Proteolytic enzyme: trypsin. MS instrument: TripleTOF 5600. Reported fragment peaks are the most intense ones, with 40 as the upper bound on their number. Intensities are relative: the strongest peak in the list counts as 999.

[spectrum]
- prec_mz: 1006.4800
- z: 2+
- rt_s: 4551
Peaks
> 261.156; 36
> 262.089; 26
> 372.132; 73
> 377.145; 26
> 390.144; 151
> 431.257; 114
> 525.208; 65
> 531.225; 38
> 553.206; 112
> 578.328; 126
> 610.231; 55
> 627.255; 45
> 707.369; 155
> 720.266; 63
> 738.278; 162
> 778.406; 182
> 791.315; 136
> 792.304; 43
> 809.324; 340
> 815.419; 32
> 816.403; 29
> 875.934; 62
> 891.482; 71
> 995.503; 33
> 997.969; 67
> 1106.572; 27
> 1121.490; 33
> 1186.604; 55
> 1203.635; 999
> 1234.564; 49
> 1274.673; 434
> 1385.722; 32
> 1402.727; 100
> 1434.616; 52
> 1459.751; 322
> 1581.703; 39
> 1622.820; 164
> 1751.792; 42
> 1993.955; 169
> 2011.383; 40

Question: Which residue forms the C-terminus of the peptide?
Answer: Lysine [K].

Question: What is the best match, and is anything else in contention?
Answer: C(cam)TQYGQAPNTLAEFGLNK - 99%

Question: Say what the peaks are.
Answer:
y2	261.156
y4	431.257
y5	578.328
y6	707.369
y7	778.406
y8	891.482
y10	1106.572
y11	1203.635
y12	1274.673
y13	1402.727
y14	1459.751
y15	1622.820
y16 2+	875.934
b2	262.089
b3	390.144
b4	553.206
b5	610.231
b6	738.278
b7	809.324
b10	1121.490
b11	1234.564
b13	1434.616
b14	1581.703
b16	1751.792
y11-NH3	1186.604
y13-NH3	1385.722
b3-H2O	372.132
b6-H2O	720.266
b7-H2O	791.315
b7-NH3	792.304
a4	525.208
precursor-NH3 2+	997.969

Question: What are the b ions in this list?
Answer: b2, b3, b4, b5, b6, b7, b10, b11, b13, b14 and b16.

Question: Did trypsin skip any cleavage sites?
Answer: None were missed.

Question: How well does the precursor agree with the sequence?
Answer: Computed m/z 1006.4807, giving -0.7 ppm error.

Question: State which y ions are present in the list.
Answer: y2, y4, y5, y6, y7, y8, y10, y11, y12, y13, y14, y15 and y16.